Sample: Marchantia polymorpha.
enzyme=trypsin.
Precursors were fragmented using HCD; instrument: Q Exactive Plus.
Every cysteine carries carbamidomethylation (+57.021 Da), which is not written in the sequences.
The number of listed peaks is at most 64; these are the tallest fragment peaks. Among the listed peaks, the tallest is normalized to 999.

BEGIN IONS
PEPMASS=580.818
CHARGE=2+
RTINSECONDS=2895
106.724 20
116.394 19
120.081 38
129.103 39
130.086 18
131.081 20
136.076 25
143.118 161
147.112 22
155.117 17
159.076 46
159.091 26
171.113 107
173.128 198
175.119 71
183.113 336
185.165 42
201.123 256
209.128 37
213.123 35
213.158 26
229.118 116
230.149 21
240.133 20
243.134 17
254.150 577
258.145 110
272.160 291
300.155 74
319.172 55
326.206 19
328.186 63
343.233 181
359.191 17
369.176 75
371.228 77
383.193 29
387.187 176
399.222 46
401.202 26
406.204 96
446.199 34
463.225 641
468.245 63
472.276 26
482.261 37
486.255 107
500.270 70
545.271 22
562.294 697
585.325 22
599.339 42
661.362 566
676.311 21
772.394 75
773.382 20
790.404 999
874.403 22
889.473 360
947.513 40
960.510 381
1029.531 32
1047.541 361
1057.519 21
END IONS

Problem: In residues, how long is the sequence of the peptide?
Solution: Its length is 12 residues.

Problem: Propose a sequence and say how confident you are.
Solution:
* ISAVEVVGSGSR | 0.99

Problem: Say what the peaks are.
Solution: int SA-CO 131.081; int AV-CO 143.118; int SA 159.076; int AV 171.113; a2 173.128; y1 175.119; b2-H2O 183.113; b2 201.123; int VE 229.118; int SAV-H2O 240.133; b3-H2O 254.150; int SAV 258.145; b3 272.160; int AVE 300.155; y3 319.172; int VEV 328.186; a4 343.233; b4 371.228; int SAVE 387.187; int AVEV 399.222; y4 406.204; y5-NH3 446.199; y5 463.225; a5 472.276; b5-H2O 482.261; b5 500.270; y6-NH3 545.271; y6 562.294; b6 599.339; y7 661.362; y8-H2O 772.394; y8-NH3 773.382; y8 790.404; y9 889.473; y10 960.510; y11-H2O 1029.531; y11 1047.541